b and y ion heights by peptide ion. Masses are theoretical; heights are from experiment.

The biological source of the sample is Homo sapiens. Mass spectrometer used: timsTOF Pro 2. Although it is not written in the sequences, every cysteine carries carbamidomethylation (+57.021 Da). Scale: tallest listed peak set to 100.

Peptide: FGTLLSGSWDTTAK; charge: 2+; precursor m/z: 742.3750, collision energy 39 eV
205.097 <16> b2
218.150 <26> y2
306.145 <8> b3
319.198 <6> y3
419.229 <21> b4
420.245 <15> y4
532.313 <15> b5
535.272 <17> y5
619.345 <7> b6
721.352 <19> y6
763.398 <17> b8
808.384 <12> y7
865.405 <38> y8
952.437 <100> y9
1065.521 <35> y10
1178.605 <2> y11
1279.653 <10> y12
1336.674 <10> y13

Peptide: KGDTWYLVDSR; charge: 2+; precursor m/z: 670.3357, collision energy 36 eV
262.151 <62> y2
301.151 <100> b3
476.246 <70> y4
751.341 <75> b6
752.394 <63> y6
864.425 <37> b7
938.473 <37> y7
1039.521 <72> y8

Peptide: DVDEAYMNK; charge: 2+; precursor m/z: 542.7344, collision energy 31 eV
215.103 <69> b2
261.156 <48> y2
392.196 <52> y3
459.172 <78> b4
530.209 <60> b5
555.260 <45> y4
626.297 <50> y5
693.273 <23> b6
755.339 <37> y6
870.366 <100> y7

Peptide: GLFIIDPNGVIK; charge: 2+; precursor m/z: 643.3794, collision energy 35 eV
260.197 <2> y2
318.181 <6> b3
416.287 <25> y4
431.265 <8> b4
530.330 <14> y5
544.349 <6> b5
627.382 <5> y6
659.376 <7> b6
742.409 <17> y7
855.493 <100> y8
927.493 <8> b9
968.578 <31> y9
1026.562 <8> b10
1115.646 <3> y10

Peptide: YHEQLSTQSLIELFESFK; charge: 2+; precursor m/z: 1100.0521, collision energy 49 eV
294.181 <72> y2
301.130 <56> b2
381.213 <68> y3
430.172 <38> b3
510.256 <80> y4
558.231 <100> b4
657.324 <51> y5
671.315 <38> b5
758.347 <65> b6
770.408 <44> y6
859.394 <58> b7
899.451 <53> y7
987.453 <49> b8
1012.535 <50> y8
1125.619 <32> y9
1187.569 <8> b10
1212.651 <31> y10
1300.653 <26> b11
1528.789 <35> y13

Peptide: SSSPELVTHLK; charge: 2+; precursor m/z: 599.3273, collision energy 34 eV
359.156 <28> b4
397.256 <34> y3
498.303 <59> y4
597.372 <71> y5
710.456 <100> y6
839.499 <26> y7
936.551 <58> y8
1023.583 <21> y9

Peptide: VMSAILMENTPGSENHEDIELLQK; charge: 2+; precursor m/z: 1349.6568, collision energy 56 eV
388.255 <100> y3
501.340 <42> y4
630.382 <40> y5
989.479 <29> b9
1090.527 <50> b10
1608.786 <32> y14

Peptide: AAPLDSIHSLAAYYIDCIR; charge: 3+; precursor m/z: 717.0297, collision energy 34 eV
448.234 <27> y3
468.245 <100> b5
537.258 <99> y8 2+
563.261 <58> y4
574.309 <74> b12 2+
676.345 <77> y5
839.408 <72> y6
841.422 <26> y14 2+
898.935 <21> y15 2+
955.477 <15> y16 2+
1002.471 <23> y7
1004.004 <57> y17 2+
1005.536 <35> b10
1073.508 <35> y8
1144.546 <61> y9
1147.611 <30> b12